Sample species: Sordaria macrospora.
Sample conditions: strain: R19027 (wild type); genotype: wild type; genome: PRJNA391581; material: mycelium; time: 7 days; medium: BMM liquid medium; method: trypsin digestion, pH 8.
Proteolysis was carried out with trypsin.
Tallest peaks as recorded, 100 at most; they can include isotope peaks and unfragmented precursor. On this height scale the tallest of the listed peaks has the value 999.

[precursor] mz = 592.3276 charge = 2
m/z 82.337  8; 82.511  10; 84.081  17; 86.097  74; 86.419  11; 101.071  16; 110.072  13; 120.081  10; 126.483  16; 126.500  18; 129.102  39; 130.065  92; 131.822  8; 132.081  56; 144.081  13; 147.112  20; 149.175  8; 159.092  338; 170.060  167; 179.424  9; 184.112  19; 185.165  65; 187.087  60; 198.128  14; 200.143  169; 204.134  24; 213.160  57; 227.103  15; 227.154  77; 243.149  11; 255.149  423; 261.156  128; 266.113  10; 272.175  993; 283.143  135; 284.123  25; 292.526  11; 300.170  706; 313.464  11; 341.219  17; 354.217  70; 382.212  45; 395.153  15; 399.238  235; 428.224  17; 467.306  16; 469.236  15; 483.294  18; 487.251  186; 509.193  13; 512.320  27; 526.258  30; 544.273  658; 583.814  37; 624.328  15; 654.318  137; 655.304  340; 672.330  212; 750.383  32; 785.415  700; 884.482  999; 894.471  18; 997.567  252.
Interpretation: WLVLQGPEGGK, 0.99
Formula: C55H86N14O15
Monoisotopic mass: 1182.6397 Da
Protein: N-acetyltransferase domain-containing protein (SMACR_03288, A0A8S9A1L5)
Position in protein: 127-137
Peak identities: 147.112 = y1, 204.134 = y2, 261.156 = y3, 487.251 = y5, 544.273 = y6, 672.330 = y7, 785.415 = y8, 884.482 = y9, 997.567 = y10, 300.170 = b2, 399.238 = b3, 512.320 = b4, 129.102 = y1-H2O, 469.236 = y5-H2O, 526.258 = y6-H2O, 654.318 = y7-H2O, 655.304 = y7-NH3, 272.175 = a2, 583.814 = parent-NH3++, 185.165 = internal LV-CO, 213.160 = internal LV, 227.103 = internal PE, 266.113 = internal GPE-H2O, 284.123 = internal GPE, 341.219 = internal VLQ, 84.081 = Imm-K-NH3, 86.097 = Imm-L/I, 101.071 = Imm-Q, 159.092 = Imm-W